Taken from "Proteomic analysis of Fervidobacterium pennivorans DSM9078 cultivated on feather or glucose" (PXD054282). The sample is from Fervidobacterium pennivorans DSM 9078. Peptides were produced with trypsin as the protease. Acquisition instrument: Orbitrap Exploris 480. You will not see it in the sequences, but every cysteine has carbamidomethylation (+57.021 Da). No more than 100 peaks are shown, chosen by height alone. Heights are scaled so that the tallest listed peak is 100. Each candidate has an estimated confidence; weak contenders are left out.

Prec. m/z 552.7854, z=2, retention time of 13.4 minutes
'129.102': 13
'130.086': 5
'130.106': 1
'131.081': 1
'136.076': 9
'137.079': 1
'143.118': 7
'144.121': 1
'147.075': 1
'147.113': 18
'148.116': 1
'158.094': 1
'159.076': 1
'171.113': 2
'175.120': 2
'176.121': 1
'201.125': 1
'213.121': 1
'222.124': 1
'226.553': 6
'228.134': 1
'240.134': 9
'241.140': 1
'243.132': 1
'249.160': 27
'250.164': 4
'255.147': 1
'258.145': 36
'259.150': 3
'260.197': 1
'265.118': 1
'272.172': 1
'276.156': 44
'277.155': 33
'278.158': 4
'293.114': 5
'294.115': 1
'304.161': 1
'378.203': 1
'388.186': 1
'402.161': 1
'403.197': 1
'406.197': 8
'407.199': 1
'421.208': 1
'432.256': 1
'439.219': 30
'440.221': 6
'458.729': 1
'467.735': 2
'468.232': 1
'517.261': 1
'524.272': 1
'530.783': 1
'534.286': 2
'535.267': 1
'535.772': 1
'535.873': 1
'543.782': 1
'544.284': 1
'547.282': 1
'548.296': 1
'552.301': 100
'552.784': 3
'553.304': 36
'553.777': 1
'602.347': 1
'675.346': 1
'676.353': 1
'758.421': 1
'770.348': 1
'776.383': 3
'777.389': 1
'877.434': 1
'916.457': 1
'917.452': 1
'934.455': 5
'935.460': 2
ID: GLGTTQDREK
Probability correct: 0.99
Runners-up: nothing close
Precursor error: -0.8 ppm; Bond coverage: 9 of 9; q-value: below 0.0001; Cleavage: one end was not made by the enzyme
Interpreted peaks:
y1	147.11
y2	276.16
y3	432.26
y4	547.28
y5	675.35
y6	776.38
y7	877.43
y7²⁺	439.22
y8	934.46
y8²⁺	467.74
y9²⁺	524.27
b2	171.11
b3	228.13
y1-H2O	129.10
y1-NH3	130.09
y2-H2O	258.15
y8-H2O	916.46
y8-H2O²⁺	458.73
a2	143.12
precursor-H2O²⁺	543.78
precursor²⁺	552.78
int GT-CO	131.08
int GT	159.08
y1-H2O+i	130.11
a2+i	144.12
y1+i	148.12
y2-H2O+i	259.15
precursor-H2O²⁺+i	544.28
y5+i	676.35
y6+i	777.39
y8+i	935.46